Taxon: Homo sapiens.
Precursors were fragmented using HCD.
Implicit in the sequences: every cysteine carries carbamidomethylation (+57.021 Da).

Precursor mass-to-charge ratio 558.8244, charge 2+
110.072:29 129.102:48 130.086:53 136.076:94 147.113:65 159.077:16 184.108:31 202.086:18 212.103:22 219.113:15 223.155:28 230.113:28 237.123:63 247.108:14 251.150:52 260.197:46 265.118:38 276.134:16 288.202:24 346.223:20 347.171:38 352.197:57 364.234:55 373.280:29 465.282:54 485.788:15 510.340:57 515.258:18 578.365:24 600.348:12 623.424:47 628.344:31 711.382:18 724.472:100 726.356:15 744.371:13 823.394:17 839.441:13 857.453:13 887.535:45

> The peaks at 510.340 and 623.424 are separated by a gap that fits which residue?
The spacing comes out at 113.084. That corresponds to leucine or isoleucine (L/I), residue mass 113.084.

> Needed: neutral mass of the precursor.
1115.634 Da, the result of (m/z minus 1.00728) times 2.

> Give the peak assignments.
y1+ +K = 147.113 | y2+ +I = 260.197 | y3+ +I = 373.280 | y4+ +H = 510.340 | y5+ +L = 623.424 | y6+ +T = 724.472 | y7+ +Y = 887.535 | b3+ +AGT = 230.113 | b7+ = 744.371 | b8+ +I = 857.453 | y1-H2O+ = 129.102 | y1-NH3+ = 130.086 | y8-H2O++ = 485.788 | b3-H2O+ = 212.103 | b7-H2O+ = 726.356 | b8-H2O+ = 839.441 | internal GT = 159.077 | internal LH-CO = 223.155 | internal TY-CO = 237.123 | internal TY-H2O = 247.108 | internal LH = 251.150 | internal TY = 265.118 | internal TLH = 352.197 | internal LHI = 364.234 | internal TLHI = 465.282 | internal YTLH = 515.258 | immonium H = 110.072 | immonium Y = 136.076

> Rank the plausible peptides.
AGTYTLHIIK
P(correct): 99%